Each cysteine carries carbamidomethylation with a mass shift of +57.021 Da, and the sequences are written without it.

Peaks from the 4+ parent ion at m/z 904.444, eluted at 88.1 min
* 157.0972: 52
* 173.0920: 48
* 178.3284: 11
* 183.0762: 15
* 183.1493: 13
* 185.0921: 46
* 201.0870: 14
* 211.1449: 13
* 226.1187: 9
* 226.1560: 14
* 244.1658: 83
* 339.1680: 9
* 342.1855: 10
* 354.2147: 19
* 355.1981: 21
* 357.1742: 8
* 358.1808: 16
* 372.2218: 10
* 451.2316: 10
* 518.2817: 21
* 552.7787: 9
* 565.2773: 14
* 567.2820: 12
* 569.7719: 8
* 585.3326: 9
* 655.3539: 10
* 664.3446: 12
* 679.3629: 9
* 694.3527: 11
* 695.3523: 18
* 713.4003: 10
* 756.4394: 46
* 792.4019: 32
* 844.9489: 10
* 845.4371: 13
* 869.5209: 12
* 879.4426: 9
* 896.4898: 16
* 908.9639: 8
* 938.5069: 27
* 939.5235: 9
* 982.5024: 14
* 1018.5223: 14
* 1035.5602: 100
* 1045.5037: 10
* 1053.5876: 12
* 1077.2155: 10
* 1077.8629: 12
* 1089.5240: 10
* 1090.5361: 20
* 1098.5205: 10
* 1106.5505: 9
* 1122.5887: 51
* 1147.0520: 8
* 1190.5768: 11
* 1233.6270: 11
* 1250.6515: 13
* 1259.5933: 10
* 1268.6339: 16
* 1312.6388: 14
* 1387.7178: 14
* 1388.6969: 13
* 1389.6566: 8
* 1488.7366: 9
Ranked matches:
1. EAPSPLM(+15.99)IHSPQMSQFQSLTHQSPPQQNVQPK selected as M+1 (0.35)
2. EAPSPLM(+15.99)IHSPQMSQ(+0.98)FQSLTHQSPPQQNVQPK (0.25)
3. EAPSPLMIHSPQM(+15.99)SQ(+0.98)FQSLTHQSPPQQNVQPK (0.20)
Protein's organism: Homo sapiens
Observed mass: 3613.747 Da (M+1 peak)
Assigned peaks, assuming the first: y9+ = 1035.5602, y2+ = 244.1658, int(PS-CO) = 157.0972, y10+ = 1122.5887, a2+ = 173.0920, int(PS) = 185.0921, y8+ = 938.5069, y3-NH3+ = 355.1981, y9++ = 518.2817, y3-H2O+ = 354.2147, int(PLM(+15.99)IHS) = 695.3523, int(PLM(+15.99)) = 358.1808, b2-H2O+ = 183.0762, y17++ = 982.5024, y12+ = 1387.7178, y2-H2O+ = 226.1560, b2+ = 201.0870, y9-NH3+ = 1018.5223, y11+ = 1250.6515, int(PL-CO) = 183.1493, int(PL) = 211.1449, int(PPQQNV) = 664.3446, y12++ = 694.3527, y11-NH3+ = 1233.6270, int(PPQQ) = 451.2316, y6+ = 713.4003, y28+++ = 1077.2155, y3+ = 372.2218, y15++ = 844.9489, y22-NH3++ = 1259.5933, y13+ = 1488.7366, int(PQ) = 226.1187, y5+ = 585.3326, y20-NH3++ = 1147.0520, y16++ = 908.9639

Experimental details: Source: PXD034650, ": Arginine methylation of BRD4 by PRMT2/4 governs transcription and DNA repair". Sample source (organism): Homo sapiens. Experimental condition: strain: HEK293T; material: Myc-BRD4 immunoprecipitate gel band; genotype: overexpression of Myc-BRD4. Proteins were digested with trypsin. Mass spectrometer: Orbitrap Fusion Lumos. Fragmentation method: HCD.